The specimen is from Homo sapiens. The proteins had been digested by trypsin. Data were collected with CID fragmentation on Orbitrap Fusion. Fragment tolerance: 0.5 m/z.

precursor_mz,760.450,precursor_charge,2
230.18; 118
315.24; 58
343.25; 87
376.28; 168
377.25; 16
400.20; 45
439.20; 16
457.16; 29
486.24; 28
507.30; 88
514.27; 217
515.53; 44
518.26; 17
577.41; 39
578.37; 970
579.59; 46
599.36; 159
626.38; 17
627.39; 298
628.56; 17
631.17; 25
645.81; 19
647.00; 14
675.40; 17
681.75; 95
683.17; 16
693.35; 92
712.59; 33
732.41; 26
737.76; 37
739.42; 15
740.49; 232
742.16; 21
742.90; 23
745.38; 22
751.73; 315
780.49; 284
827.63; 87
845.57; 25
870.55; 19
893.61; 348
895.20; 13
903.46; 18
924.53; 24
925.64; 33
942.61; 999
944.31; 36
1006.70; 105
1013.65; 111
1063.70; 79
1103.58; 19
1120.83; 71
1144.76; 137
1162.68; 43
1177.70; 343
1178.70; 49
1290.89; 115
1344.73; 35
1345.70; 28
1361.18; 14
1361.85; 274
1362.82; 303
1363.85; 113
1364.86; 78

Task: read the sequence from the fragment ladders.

Precursor m/z 760.450, charge 2+, neutral mass 1518.885 Da.

y ladder from the C-terminus, baseline water + proton = 19.018:
y1 376.28: +357.26 = K(+229.16)
y2 507.30: +131.02 = M
y3 578.37: +71.07 = A
y4 693.35: +114.98 = D
y5 780.49: +87.14 = S
y6 893.61: +113.12 = L/I
y7 1006.70: +113.09 = L/I
y9 1177.70: +171.00 = tentatively G + N, order unknown
How far from the last y ion to MH+? 342.19 = L/I with the terminal +229.16

b ions: N-terminus first, starting mass one proton (1.007):
b1 343.25: +342.24 = L/I with the terminal +229.16
b2 400.20: +56.95 = G
b3 514.27: +114.07 = N
b4 627.39: +113.12 = L/I
b5 740.49: +113.10 = L/I
b6 827.63: +87.14 = S
b7 942.61: +114.98 = D
b8 1013.65: +71.04 = A
b9 1144.76: +131.11 = M
From the last b ion to the whole peptide (MH+ - H2O): 357.12 = K(+229.16)

The match is [TMT6plex]-IGNIISDAMK[TMT6plex] (calculated mass 1518.885 Da). Telling L from I takes more than these masses.

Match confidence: 0.99
Interpreted peaks:
b7 942.61
y3 578.37
y6 893.61
y9 1177.70
parent-H2O 2+ 751.73
b4 627.39
y5 780.49
b5 740.49
b3 514.27
y1 376.28
a4 599.36
b9 1144.76
b8 1013.65
y7 1006.70
y4 693.35
y2 507.30
b6 827.63
b1 343.25
a1 315.24
y9 13C 1178.70
b2 400.20
b7-NH3 925.64
a5 712.59
a3 486.24
b7-H2O 924.53
b4 13C 628.56
y1 13C 377.25